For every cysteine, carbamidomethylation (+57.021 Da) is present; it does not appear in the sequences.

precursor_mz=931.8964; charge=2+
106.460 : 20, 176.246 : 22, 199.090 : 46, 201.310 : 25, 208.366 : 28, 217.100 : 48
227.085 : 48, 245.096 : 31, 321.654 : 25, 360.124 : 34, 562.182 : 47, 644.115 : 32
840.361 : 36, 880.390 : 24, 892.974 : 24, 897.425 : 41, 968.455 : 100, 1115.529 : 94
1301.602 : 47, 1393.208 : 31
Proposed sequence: [+26.0157]-AM[+15.9949]DSDWFAENYMGRK
Certainty: toss-up, 40%
Assignments:
mz,ion
217.10,a2
227.09,b2-H2O
245.10,b2
360.12,b3
562.18,b5
880.39,y7-NH3
897.43,y7
968.46,y8
1115.53,y9
1301.60,y10

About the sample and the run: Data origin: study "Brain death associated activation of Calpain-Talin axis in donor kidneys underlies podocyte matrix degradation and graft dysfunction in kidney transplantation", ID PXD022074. Derived from Homo sapiens. The sample: run type: fraction series; material: kidney cortex biopsy, pooled; fraction: gel slice 14. The protease used was trypsin. Instrument used: Q Exactive HF.